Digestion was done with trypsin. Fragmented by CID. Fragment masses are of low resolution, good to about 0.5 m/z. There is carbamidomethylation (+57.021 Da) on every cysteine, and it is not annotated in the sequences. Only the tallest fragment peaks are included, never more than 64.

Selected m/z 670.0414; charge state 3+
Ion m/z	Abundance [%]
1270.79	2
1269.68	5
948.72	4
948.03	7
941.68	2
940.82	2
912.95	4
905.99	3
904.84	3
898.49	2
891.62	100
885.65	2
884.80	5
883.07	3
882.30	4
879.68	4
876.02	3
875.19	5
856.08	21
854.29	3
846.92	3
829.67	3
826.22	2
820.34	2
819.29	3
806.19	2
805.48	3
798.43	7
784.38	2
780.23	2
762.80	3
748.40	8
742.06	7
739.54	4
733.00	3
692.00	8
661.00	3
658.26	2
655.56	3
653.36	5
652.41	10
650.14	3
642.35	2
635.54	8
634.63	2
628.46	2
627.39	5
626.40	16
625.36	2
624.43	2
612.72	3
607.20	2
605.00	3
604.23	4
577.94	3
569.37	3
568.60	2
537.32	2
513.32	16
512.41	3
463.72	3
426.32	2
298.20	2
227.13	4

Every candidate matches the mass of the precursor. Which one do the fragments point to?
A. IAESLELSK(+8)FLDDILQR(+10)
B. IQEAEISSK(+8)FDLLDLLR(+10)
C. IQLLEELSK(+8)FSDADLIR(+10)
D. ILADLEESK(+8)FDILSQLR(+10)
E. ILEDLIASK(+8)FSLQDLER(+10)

D = ILADLEESK(+8)FDILSQLR(+10). How many b and y ions match? 6 for A, 8 for B, 7 for C, 22 for D and 5 for E.

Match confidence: very strong, 99%
Peaks accounted for: b2 (227.13); y3 (426.32); y4 (513.32); b10²⁺ (577.94); y5 (626.40); b11²⁺ (635.54); b12²⁺ (692.00); y12²⁺ (742.06); b13²⁺ (748.40); b7 (784.38); y13²⁺ (798.43); y14²⁺ or b15²⁺ (856.08); y15²⁺ (891.62); y16²⁺ (948.03); b11 (1269.68); b11 isotope (1270.79)